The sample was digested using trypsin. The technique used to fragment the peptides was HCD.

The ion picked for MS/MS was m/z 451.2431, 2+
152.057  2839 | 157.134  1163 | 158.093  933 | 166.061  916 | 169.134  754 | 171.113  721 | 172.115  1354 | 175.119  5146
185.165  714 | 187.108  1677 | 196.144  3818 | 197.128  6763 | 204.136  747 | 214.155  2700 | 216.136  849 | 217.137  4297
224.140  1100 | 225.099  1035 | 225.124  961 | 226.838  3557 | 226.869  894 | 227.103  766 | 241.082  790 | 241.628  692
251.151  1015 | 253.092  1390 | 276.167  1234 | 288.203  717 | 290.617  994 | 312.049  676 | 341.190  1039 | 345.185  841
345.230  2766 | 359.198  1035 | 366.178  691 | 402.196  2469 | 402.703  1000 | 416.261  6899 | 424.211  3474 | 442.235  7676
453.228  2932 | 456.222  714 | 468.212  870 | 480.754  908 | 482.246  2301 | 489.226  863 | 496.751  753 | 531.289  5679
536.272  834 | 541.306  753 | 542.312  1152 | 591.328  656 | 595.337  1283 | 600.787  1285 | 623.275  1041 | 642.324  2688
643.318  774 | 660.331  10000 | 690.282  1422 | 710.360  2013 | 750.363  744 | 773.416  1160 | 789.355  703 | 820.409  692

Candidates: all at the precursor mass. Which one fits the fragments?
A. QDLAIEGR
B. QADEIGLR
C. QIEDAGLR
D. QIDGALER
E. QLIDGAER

C
Number of matched b and y ions: 3 for A, 4 for B, 6 for C, 3 for D and 3 for E.

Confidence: near certain
Fragment ions:
mz,ion
158.093,y1-NH3
171.113,int. GL
175.119,y1
214.155,a2
224.140,b2-H2O
225.124,b2-NH3
288.203,y2
416.261,y4
442.235,prec-H2O 2+
468.212,b4-H2O
531.289,y5
642.324,y6-H2O
660.331,y6
773.416,y7